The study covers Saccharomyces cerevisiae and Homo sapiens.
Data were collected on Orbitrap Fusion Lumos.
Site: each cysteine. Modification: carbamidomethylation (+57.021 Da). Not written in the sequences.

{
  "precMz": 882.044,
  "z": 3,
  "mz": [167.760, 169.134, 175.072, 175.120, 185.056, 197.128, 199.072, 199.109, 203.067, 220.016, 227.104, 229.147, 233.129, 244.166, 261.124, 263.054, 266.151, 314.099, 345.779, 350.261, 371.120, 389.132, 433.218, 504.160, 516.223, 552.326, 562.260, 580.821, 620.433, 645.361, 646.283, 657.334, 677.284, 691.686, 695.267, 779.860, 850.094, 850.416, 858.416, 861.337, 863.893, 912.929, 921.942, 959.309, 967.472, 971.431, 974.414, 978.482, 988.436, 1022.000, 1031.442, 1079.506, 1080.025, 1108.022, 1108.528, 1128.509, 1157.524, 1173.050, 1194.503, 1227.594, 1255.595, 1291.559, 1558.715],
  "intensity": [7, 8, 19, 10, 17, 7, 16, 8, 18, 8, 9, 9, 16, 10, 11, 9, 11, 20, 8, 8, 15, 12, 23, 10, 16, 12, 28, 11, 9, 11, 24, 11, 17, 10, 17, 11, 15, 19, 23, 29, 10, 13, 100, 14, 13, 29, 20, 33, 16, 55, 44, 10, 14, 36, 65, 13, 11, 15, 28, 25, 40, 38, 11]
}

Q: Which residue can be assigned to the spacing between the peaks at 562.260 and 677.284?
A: That is a gap of 115.024, so it matches aspartate (D) (residue mass 115.027).

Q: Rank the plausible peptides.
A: DSEGDSLGARPGLPYGLS[+79.9663]DDESGGGR
Confidence: near certain, 99%

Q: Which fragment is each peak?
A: [(175.120, "y1"), (433.218, "y5"), (562.260, "y6"), (677.284, "y7"), (959.309, "y9"), (695.267, "y13^2"), (1128.509, "y22^2"), (203.067, "b2"), (389.132, "b4"), (504.160, "b5"), (988.436, "b10"), (1255.595, "b13"), (861.337, "y9-98"), (974.414, "y10-98"), (1031.442, "y11-98"), (516.223, "y11-98^2"), (1194.503, "y12-98"), (1291.559, "y13-98"), (646.283, "y13-98^2"), (1558.715, "y16-98"), (779.860, "y16-98^2"), (921.942, "y19-98^2"), (978.482, "y20-98^2"), (1022.000, "y21-98^2"), (1079.506, "y22-98^2"), (1108.022, "y23-98^2"), (185.056, "b2-18"), (314.099, "b3-18"), (371.120, "b4-18"), (175.072, "a2"), (1227.594, "a13"), (233.129, "int PY-28"), (261.124, "int PY"), (1080.025, "y22-98^2 isotope"), (1108.528, "y23-98^2 isotope")]

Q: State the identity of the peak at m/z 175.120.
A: The signal at m/z 175.120 corresponds to y1, namely the last residue (R), charge 1+.

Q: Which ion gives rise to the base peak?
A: m/z 921.942 is due to y19-98^2, that is, the last 19 residues (GARPGLPYGLSDDESGGGR), charge 2+ after loss of phosphoric acid.